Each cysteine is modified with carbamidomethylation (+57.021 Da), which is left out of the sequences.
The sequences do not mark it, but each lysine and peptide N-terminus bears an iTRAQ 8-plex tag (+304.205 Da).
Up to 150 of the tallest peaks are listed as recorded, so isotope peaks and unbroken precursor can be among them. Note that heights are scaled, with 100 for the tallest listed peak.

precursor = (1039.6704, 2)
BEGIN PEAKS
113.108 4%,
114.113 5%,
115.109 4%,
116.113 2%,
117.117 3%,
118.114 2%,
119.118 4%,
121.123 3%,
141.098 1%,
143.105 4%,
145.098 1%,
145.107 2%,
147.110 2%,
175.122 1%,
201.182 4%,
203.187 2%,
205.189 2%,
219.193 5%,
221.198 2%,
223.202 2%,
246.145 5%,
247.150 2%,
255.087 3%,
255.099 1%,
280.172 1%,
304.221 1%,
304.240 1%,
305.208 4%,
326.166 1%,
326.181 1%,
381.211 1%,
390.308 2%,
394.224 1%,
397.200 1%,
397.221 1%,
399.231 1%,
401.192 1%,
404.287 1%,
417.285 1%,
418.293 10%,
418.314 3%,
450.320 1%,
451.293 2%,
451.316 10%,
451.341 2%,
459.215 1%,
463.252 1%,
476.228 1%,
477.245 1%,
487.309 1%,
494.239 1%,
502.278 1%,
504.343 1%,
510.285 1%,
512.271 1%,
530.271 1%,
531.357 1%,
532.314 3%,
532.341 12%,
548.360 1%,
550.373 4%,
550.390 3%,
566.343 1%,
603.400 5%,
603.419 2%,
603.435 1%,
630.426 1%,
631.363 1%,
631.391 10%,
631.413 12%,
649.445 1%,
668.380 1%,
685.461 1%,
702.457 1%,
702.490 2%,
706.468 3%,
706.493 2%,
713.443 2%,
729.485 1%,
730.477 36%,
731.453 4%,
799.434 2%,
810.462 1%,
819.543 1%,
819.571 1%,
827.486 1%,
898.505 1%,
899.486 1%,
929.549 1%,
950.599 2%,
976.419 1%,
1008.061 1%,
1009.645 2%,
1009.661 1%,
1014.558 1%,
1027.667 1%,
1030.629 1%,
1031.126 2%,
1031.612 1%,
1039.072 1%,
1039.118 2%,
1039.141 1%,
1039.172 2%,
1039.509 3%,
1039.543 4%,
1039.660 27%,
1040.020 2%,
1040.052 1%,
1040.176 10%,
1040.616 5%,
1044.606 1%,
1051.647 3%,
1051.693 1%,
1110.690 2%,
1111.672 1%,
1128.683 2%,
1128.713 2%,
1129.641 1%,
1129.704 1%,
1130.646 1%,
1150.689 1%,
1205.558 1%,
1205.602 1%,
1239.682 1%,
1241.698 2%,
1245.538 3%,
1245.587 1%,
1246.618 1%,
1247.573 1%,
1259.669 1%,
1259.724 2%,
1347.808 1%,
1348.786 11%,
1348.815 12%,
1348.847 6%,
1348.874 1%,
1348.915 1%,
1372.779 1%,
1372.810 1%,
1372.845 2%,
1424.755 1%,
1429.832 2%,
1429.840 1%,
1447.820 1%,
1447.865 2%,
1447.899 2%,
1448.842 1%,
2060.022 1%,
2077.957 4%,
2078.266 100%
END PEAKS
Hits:
- LNVVPTVTMLGVVK: very high
PTMs: only the fixed ones | Calculated mass: 2077.2794 Da | Error: +22.5 ppm | Cleavages seen: 11 of 13 | Neutral mass: 2077.326 Da
Identified fragments: y1 at 451.316; y2 at 550.390; y3 at 649.445; y4 at 706.468; y5 at 819.571; y6 at 950.599; y7 at 1051.647; y10 at 1348.815; y11 at 1447.899; b1 at 418.293; b2 at 532.341; b3 at 631.413; b4 at 730.477; b8 at 1128.683; b9 at 1259.724; b10 at 1372.845; b11 at 1429.840; b4-NH3 at 713.443; b7-H2O at 1009.645; b8-H2O at 1110.690; b8-NH3 at 1111.672; b9-H2O at 1241.698; a1 at 390.308; a2 at 504.343; a3 at 603.419; prec-H2O^2+ at 1030.629; prec-NH3^2+ at 1031.126; tag reporter at 113.108; tag reporter at 114.113; tag reporter at 115.109; tag reporter at 116.113; tag reporter at 117.117; tag reporter at 118.114; tag reporter at 119.118

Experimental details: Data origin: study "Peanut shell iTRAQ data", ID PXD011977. This sample is of Arachis hypogaea origin. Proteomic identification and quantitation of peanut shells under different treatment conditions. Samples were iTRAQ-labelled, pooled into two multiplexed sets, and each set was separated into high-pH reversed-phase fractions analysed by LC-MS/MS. The sample: run type: fraction series; material: shell; extract: high-pH reversed-phase peptide fraction; itraq channels: mixed treatment conditions. The protease used was trypsin. Measured on TripleTOF 5600.